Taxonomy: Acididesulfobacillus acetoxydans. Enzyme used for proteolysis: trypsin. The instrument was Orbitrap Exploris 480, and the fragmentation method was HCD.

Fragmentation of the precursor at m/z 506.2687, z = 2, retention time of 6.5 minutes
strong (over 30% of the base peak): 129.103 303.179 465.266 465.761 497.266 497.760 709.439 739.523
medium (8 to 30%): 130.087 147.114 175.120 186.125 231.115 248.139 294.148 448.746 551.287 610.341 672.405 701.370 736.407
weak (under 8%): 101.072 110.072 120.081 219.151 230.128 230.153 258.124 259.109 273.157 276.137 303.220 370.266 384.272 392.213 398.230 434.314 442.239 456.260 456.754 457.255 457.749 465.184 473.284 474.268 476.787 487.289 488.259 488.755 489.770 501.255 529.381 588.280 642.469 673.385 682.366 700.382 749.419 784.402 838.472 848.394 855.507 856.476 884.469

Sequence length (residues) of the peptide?
9 residues long.

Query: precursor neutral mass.
M = (m/z − 1.00728) × 2 = 1010.523 Da.

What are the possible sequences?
{"QFGKGSIM[+15.9949]K": "firm, 99%"}

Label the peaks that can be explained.
a1 = 101.07; immonium F = 120.08; y1-H2O = 129.10; y1-NH3 = 130.09; y1 = 147.11; y2-CH4SO = 230.15; a2 = 248.14; b2-H2O = 258.12; b2-NH3 = 259.11; b2 = 276.14; y2 = 294.15; y8++ = 442.24; parent-CH4SO++ = 474.27; y5-CH4SO = 487.29; parent-H2O++ = 497.27; parent-NH3++ = 497.76; b5-NH3 = 501.26; y5 = 551.29; b6-NH3 = 588.28; y7-CH4SO = 672.41; b7-H2O = 700.38; b7-NH3 = 701.37; y7 = 736.41; b8-NH3 = 848.39
Likely also present: SGKPILLKR [z=2] - y1 = 175.12; b3 = 273.16; y4 = 529.38; y5 = 642.47; y6 = 739.52